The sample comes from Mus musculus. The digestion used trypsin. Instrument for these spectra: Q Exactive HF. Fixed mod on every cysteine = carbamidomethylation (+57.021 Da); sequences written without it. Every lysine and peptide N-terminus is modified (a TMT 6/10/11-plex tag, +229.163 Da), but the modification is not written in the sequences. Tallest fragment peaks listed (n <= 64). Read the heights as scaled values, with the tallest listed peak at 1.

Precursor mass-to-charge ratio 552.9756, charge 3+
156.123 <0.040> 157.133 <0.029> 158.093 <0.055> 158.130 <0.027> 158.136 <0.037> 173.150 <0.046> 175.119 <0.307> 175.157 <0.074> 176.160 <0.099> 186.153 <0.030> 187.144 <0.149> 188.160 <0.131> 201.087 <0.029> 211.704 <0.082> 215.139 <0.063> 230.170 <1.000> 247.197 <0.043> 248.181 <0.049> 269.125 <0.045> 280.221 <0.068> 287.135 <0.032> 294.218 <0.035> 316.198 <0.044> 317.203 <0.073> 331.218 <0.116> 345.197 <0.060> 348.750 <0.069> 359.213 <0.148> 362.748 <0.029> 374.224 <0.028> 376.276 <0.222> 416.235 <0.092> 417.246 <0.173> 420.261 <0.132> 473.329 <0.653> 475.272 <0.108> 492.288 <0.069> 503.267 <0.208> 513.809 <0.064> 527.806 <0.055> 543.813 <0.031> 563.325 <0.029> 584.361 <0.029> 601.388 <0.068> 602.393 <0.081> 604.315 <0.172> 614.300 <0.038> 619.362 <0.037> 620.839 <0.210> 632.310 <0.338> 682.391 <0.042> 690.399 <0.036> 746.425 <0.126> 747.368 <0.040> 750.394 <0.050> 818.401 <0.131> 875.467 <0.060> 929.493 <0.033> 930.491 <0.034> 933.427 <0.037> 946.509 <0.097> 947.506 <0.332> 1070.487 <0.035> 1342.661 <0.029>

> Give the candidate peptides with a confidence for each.
#1 KHDSGAADLER [0.99]

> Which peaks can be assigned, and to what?
158.093: y1-NH3; 175.119: y1; 230.170: intact tag; 287.135: y2-NH3; 294.218: b1++; 362.748: b2++; 417.246: y3; 420.261: b3++; 492.288: b5++; 527.806: b6++; 563.325: b7++; 620.839: b8++; 818.401: y8; 933.427: y9; 1070.487: y10

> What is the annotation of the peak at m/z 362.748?
Peak m/z 362.748 -> b2++: the first 2 residues (KH), charge 2+.

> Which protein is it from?
Huntingtin-interacting protein K (Hypk, Q9CR41), residues 27 to 37.

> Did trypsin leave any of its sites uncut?
1, namely after K1.

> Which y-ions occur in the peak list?
y1, y3, y8, y9 and y10.